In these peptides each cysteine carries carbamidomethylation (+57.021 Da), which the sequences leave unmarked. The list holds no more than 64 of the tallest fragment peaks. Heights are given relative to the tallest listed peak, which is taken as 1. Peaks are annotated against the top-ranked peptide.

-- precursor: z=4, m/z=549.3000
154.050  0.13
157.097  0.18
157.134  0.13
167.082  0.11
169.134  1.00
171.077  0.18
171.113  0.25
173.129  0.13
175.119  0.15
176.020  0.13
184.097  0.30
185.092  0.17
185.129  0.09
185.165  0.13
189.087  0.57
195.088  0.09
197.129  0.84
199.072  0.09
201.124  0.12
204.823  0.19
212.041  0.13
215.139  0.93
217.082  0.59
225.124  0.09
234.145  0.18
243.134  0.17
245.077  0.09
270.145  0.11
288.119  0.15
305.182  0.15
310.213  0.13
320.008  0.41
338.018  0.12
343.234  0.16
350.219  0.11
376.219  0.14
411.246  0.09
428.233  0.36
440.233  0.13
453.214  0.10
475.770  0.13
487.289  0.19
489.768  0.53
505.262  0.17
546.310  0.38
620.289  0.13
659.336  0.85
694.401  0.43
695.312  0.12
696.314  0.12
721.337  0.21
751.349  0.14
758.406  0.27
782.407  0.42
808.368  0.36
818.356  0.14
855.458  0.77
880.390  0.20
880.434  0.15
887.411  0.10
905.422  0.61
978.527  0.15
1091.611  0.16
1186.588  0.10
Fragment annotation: 185.17 -> a2, 234.15 -> y2, 305.18 -> y3, 310.21 -> int PVL, 350.22 -> b3, 376.22 -> y4, 440.23 -> b8 2+, 453.21 -> y9 2+, 489.77 -> b9 2+, 505.26 -> y5, 546.31 -> b10 2+, 620.29 -> y6, 721.34 -> y7, 782.41 -> b7, 808.37 -> y8, 887.41 -> y9-H2O, 905.42 -> y9, 978.53 -> b9, 1091.61 -> b10
Suggested sequence: VLHHSHAPVLVVPSTDEAASK
ID confidence: high
Other candidates: none found
Monoisotopic mass: 2193.1542 Da; Error: +7.6 ppm; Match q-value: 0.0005; Stretches of unproven order: V1-H3, H4-A7, S20-K21

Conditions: Cleaved with trypsin. For these measurements the instrument was Q Exactive.